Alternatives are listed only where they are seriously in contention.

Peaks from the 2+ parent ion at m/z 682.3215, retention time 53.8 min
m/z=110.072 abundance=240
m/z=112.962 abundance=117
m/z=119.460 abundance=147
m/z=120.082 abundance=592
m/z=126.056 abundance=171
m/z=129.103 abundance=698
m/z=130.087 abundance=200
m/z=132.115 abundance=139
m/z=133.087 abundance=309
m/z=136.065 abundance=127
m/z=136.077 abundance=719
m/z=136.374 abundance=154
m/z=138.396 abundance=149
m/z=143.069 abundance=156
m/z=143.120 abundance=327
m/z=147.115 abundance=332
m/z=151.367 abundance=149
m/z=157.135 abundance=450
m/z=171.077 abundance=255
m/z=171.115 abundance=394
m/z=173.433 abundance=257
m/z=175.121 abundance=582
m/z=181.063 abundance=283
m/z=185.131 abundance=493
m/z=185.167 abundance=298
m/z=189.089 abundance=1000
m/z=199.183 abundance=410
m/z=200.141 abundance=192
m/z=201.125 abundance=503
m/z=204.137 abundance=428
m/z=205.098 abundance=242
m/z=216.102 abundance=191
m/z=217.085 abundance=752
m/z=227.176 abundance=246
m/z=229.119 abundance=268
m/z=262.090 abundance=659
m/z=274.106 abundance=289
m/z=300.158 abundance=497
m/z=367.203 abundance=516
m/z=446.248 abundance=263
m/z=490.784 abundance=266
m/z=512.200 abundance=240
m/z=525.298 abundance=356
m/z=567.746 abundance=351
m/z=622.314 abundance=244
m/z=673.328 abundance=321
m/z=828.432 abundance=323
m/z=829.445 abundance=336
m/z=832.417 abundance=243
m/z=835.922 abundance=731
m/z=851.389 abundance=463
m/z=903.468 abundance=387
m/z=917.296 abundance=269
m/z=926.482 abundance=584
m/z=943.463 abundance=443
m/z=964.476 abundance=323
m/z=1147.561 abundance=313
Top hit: SEGFDYQGLYGK, probability 99%
Modifications: none
Mass error: +14.1 ppm
Matched intensity: 32%
Bonds covered: 7 of 11
Residues the ladder does not order: S1-E2, Y6-L9
Assigned peaks:
m/z=110.072 abundance=240 label=unknown
m/z=112.962 abundance=117 label=unknown
m/z=119.460 abundance=147 label=unknown
m/z=120.082 abundance=592 label=imm F
m/z=126.056 abundance=171 label=unknown
m/z=129.103 abundance=698 label=y(1)-H2O
m/z=130.087 abundance=200 label=y(1)-NH3
m/z=132.115 abundance=139 label=unknown
m/z=133.087 abundance=309 label=unknown
m/z=136.065 abundance=127 label=unknown
m/z=136.077 abundance=719 label=imm Y
m/z=136.374 abundance=154 label=unknown
m/z=138.396 abundance=149 label=unknown
m/z=143.069 abundance=156 label=unknown
m/z=143.120 abundance=327 label=unknown
m/z=147.115 abundance=332 label=y(1)
m/z=151.367 abundance=149 label=unknown
m/z=157.135 abundance=450 label=unknown
m/z=171.077 abundance=255 label=unknown
m/z=171.115 abundance=394 label=unknown
m/z=173.433 abundance=257 label=unknown
m/z=175.121 abundance=582 label=unknown
m/z=181.063 abundance=283 label=unknown
m/z=185.131 abundance=493 label=unknown
m/z=185.167 abundance=298 label=unknown
m/z=189.089 abundance=1000 label=a(2)
m/z=199.183 abundance=410 label=unknown
m/z=200.141 abundance=192 label=unknown
m/z=201.125 abundance=503 label=unknown
m/z=204.137 abundance=428 label=y(2)
m/z=205.098 abundance=242 label=unknown
m/z=216.102 abundance=191 label=unknown
m/z=217.085 abundance=752 label=b(2)
m/z=227.176 abundance=246 label=unknown
m/z=229.119 abundance=268 label=unknown
m/z=262.090 abundance=659 label=unknown
m/z=274.106 abundance=289 label=b(3)
m/z=300.158 abundance=497 label=unknown
m/z=367.203 abundance=516 label=y(3)
m/z=446.248 abundance=263 label=unknown
m/z=490.784 abundance=266 label=unknown
m/z=512.200 abundance=240 label=unknown
m/z=525.298 abundance=356 label=unknown
m/z=567.746 abundance=351 label=unknown
m/z=622.314 abundance=244 label=unknown
m/z=673.328 abundance=321 label=unknown
m/z=828.432 abundance=323 label=y(7)
m/z=829.445 abundance=336 label=unknown
m/z=832.417 abundance=243 label=unknown
m/z=835.922 abundance=731 label=unknown
m/z=851.389 abundance=463 label=unknown
m/z=903.468 abundance=387 label=unknown
m/z=917.296 abundance=269 label=unknown
m/z=926.482 abundance=584 label=unknown
m/z=943.463 abundance=443 label=y(8)
m/z=964.476 abundance=323 label=unknown
m/z=1147.561 abundance=313 label=y(10)

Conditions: Proteins were digested with trypsin. Data were collected with HCD fragmentation on Orbitrap Fusion.